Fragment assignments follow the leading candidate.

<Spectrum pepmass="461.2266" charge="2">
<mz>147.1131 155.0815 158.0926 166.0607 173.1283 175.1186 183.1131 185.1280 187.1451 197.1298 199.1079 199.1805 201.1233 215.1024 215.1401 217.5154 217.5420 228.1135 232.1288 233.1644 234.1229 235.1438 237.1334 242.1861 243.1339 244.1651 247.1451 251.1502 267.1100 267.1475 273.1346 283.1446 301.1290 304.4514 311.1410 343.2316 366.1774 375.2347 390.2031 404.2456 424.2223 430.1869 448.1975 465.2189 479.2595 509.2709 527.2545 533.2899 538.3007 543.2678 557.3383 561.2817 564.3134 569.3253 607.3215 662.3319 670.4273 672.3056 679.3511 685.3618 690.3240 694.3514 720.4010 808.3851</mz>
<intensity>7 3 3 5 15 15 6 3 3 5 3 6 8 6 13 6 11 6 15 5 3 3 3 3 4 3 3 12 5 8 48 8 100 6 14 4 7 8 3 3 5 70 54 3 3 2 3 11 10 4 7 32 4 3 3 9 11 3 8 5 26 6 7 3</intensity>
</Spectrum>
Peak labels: 232.1288 is y2+ +VN; 301.1290 is b2+ +HY; 448.1975 is b3+ +F; 561.2817 is b4+ +I; 690.3240 is b5+ +E; 215.1024 is y2-NH3+; 430.1869 is b3-H2O+; 543.2678 is b4-H2O+; 273.1346 is a2+; 533.2899 is a4+; 662.3319 is a5+; 215.1401 is int(IE-CO); 243.1339 is int(IE); 283.1446 is int(YF-CO); 311.1410 is int(YF); 390.2031 is int(FIE); 424.2223 is int(YFI)
Rank 1: HYFIEVN
How sure: fair
Lower-ranked matches: none close
Precursor neutral mass: 920.439 Da

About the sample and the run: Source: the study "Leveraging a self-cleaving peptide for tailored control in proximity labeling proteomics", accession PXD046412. The sample originates from Homo sapiens. Peptides were generated by digestion with trypsin. Instrument | Q Exactive HF. Note that fragments of known charge are reported as if singly charged.